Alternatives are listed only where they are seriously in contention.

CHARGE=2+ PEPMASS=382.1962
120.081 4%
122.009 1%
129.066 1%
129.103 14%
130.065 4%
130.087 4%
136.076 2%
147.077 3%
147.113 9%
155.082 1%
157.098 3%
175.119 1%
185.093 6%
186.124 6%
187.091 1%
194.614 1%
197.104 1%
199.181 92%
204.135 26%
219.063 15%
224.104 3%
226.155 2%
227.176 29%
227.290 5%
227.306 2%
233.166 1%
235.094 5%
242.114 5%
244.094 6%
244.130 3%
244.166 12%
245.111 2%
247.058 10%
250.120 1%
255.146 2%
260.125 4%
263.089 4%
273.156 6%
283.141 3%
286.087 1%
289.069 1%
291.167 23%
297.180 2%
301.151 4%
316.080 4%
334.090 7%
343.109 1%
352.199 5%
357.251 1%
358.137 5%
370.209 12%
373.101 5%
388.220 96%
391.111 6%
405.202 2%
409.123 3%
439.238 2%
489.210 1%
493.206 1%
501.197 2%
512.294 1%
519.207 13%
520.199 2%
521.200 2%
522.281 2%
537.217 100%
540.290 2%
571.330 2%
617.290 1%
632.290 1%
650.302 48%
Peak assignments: 147.113 (y1 +K), 204.135 (y2 +G), 291.167 (y3 +S), 388.220 (y4 +P), 194.614 (y4^2), 537.217 (y5 +C[Methylthio]), 650.302 (y6 +L), 227.176 (b2 +IL), 129.103 (y1-H2O), 130.087 (y1-NH3), 186.124 (y2-H2O), 273.156 (y3-H2O), 370.209 (y4-H2O), 519.207 (y5-H2O), 632.290 (y6-H2O), 199.181 (a2), 157.098 (int. PS-CO), 185.093 (int. PS), 219.063 (int. C[Methylthio]P-CO), 224.104 (int. PSG-H2O), 235.094 (int. LC[Methylthio]-CO), 242.114 (int. PSG), 247.058 (int. C[Methylthio]P), 263.089 (int. LC[Methylthio]), 316.080 (int. C[Methylthio]PS-H2O), 334.090 (int. C[Methylthio]PS), 391.111 (int. C[Methylthio]PSG)
Best hit: ILC[Methylthio]PSGK
Certainty: almost certain, 99%
Modifications: methylthio (MMTS) blocking on C3
Elemental formula: C32H58N8O9S2
Mass error: +1.3 ppm
Explained intensity: 83%
Bond coverage: 6 of 6
Order not shown by the fragments: none

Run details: Sample origin: Arabidopsis thaliana. Digestion: trypsin. How were the spectra acquired? On Orbitrap Exploris 480, using HCD.